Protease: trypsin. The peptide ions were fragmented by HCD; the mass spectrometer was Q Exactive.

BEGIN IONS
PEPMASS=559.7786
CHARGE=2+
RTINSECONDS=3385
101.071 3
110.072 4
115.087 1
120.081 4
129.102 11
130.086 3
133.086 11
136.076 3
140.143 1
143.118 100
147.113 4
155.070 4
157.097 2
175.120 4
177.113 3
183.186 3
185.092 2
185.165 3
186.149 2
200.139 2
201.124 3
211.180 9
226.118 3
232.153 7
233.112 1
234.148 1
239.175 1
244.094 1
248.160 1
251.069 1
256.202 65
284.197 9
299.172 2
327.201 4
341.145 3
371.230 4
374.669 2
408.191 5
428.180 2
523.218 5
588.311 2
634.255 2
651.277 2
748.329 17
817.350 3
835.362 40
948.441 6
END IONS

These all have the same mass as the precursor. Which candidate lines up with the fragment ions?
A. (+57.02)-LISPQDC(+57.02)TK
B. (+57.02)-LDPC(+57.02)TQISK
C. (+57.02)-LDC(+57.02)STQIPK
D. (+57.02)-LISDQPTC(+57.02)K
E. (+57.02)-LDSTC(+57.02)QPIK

(+57.02)-LISPQDC(+57.02)TK (A).

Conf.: probable
Peak labels:
* 101.07 = immonium Q
* 129.10 = y1-H2O
* 130.09 = y1-NH3
* 143.12 = a1
* 147.11 = y1
* 157.10 = internal-SP-CO
* 185.09 = internal-SP
* 201.12 = internal-IS
* 226.12 = internal-PQ
* 244.09 = internal-QD
* 248.16 = y2
* 256.20 = a2
* 284.20 = b2
* 341.15 = internal-PQD
* 371.23 = b3
* 374.67 = y6^2
* 408.19 = y3
* 428.18 = internal-SPQD
* 523.22 = y4
* 634.26 = y5-NH3
* 651.28 = y5
* 748.33 = y6
* 817.35 = y7-H2O
* 835.36 = y7
* 948.44 = y8